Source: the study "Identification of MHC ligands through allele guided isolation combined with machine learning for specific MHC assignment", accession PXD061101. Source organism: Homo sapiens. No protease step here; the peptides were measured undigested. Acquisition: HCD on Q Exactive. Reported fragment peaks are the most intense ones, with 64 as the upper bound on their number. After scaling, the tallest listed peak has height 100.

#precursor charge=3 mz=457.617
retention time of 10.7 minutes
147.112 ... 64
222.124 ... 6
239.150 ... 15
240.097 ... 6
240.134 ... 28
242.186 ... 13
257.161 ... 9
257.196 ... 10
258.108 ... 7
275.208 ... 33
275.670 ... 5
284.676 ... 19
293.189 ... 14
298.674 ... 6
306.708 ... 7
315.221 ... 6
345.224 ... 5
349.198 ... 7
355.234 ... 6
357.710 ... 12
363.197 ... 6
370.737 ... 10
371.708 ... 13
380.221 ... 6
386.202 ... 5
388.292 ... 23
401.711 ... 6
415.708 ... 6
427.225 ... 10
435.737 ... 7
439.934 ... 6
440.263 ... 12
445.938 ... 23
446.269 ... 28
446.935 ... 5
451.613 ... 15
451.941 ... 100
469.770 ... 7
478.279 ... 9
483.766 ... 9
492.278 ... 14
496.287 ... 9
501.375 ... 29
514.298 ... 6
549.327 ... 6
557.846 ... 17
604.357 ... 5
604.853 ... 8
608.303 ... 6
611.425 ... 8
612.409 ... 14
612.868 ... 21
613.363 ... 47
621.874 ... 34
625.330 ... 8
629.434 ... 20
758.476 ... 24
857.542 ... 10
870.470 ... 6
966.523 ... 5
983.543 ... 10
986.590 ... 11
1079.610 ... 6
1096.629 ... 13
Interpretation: KQKEVEQLIKK [very strong, 99%]
Formula: C61H111N17O18; Monoisotopic mass: 1369.8293 Da; Explained intensity: 77%; Bonds covered: 10 of 10; Neutral mass: 1369.829 Da
Annotated peaks: 147.112 = y1; 275.208 = y2; 388.292 = y3; 501.375 = y4; 629.434 = y5; 315.221 = y5^2+; 758.476 = y6; 857.542 = y7; 986.590 = y8; 557.846 = y9^2+; 621.874 = y10^2+; 257.161 = b2; 514.298 = b4; 613.363 = b5; 371.708 = b6^2+; 870.470 = b7; 435.737 = b7^2+; 983.543 = b8; 492.278 = b8^2+; 1096.629 = b9; 612.868 = b10^2+; 257.196 = y2-18; 612.409 = y5-17; 306.708 = y5-17^2+; 370.737 = y6-18^2+; 549.327 = y9-17^2+; 239.150 = b2-18; 240.134 = b2-17; 496.287 = b4-18; 298.674 = b5-17^2+; 363.197 = b6-17^2+; 427.225 = b7-17^2+; 966.523 = b8-17; 483.766 = b8-17^2+; 1079.610 = b9-17; 604.357 = b10-17^2+; 451.613 = precursor-18^3+; 451.941 = precursor-17^3+; 240.097 = EQ-18 internal; 242.186 = IK internal; 258.108 = EQ internal; 355.234 = QLI internal; 386.202 = QKE internal